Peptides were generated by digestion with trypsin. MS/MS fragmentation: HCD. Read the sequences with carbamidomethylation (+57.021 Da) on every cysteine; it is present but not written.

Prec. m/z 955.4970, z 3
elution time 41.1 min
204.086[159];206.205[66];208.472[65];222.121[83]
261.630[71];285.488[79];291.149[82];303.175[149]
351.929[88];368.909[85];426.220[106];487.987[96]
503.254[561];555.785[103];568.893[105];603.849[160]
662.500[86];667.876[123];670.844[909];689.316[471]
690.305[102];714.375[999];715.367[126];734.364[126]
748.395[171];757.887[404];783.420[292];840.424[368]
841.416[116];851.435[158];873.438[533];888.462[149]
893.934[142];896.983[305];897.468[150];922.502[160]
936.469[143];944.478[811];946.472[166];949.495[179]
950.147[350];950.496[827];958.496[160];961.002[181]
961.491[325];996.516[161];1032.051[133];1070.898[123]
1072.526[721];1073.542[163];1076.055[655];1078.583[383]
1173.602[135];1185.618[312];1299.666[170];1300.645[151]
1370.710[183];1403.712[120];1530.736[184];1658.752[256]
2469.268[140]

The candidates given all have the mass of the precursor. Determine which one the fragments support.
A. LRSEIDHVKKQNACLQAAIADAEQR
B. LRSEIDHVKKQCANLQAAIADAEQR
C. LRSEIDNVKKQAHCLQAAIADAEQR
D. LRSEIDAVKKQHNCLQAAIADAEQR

B.

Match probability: 99%
Identified fragments: 303.175 [y2], 503.254 [y4], 689.316 [y6], 873.438 [y8], 944.478 [y9], 1072.526 [y10], 1185.618 [y11], 1299.666 [y12], 1370.710 [y13], 1530.736 [y14], 1658.752 [y15], 893.934 [y16++], 1076.055 [y19++], 714.375 [b6], 851.435 [b7], 426.220 [b7++], 950.496 [b8], 1078.583 [b9], 603.849 [b10++], 667.876 [b11++], 783.420 [b13++], 840.424 [b14++], 896.983 [b15++], 961.002 [b16++], 996.516 [b17++], 1032.051 [b18++], 888.462 [b15-NH3++], 922.502 [a8], 949.495 [p-H2O+++]